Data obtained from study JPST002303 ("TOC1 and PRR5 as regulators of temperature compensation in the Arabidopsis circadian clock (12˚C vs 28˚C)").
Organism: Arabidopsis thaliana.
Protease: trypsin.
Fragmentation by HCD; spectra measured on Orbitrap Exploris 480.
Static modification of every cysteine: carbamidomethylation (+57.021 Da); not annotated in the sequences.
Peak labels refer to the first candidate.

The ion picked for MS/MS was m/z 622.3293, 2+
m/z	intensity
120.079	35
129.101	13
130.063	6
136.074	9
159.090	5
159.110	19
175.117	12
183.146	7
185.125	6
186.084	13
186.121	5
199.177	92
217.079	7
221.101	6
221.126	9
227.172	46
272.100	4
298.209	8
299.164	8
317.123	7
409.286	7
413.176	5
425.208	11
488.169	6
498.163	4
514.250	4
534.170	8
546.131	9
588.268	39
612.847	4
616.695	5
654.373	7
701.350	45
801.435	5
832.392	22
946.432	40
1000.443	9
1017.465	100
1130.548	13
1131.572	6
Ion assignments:
ion	m/z
Imm-Y	136.07
y1	175.12
int. LA	185.13
int. AN	186.08
a2	199.18
b2	227.17
b3	298.21
int. LAN	299.16
int. ANM	317.12
y3	425.21
y4	588.27
y5	701.35
y6	832.39
y7	946.43
y8-NH3	1000.44
y8	1017.47
y9	1130.55
Candidate: LLANMLYSYR (secure)
Explained intensity: 72%
Bonds covered: 8 of 9
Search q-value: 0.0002